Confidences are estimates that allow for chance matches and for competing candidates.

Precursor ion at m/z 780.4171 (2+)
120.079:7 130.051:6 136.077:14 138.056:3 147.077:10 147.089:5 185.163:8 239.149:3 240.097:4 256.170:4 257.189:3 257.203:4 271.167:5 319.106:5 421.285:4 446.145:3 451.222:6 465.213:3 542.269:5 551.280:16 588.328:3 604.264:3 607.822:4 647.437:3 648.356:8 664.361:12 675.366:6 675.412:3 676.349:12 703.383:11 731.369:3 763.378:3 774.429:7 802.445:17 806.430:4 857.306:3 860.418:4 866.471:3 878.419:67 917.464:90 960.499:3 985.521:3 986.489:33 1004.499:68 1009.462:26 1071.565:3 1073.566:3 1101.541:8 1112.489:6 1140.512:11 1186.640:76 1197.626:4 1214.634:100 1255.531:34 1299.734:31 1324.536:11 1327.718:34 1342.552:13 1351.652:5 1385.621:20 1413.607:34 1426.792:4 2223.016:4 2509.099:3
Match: WVRFNVDSPIIVD [about even, 55%]; else WVRNFVDSPIIVD [less likely, 20%]; else another sequence or form [less likely, 25%]
The order of two neighbouring residues is in doubt.
Precursor neutral mass: 1558.820 Da
Ion assignments, taking the likeliest candidate: 802.45 b6, 917.46 b7, 1004.50 b8, 1101.54 b9, 551.28 b9^2+, 1214.63 b10, 607.82 b10^2+, 1327.72 b11, 664.36 b11^2+, 1426.79 b12, 986.49 b8-H2O, 542.27 b9-H2O^2+, 1197.63 b10-NH3, 1073.57 a9, 1186.64 a10, 1299.73 a11, 120.08 immonium F

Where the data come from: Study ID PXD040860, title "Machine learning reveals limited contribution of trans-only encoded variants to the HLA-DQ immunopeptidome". Organism(s): Homo sapiens. Sample conditions: run type: fraction series; strain: IHW09004; material: HLA-homozygous B lymphoblastoid cells; medium: RPMI with 15% fetal bovine serum and sodium pyruvate; extract: HLA-DQ-bound peptides (SPVL3 antibody affinity eluate); fraction: RP-HPLC fraction 24. Prep note: protease digestion skipped. MS/MS acquired on TripleTOF 5600.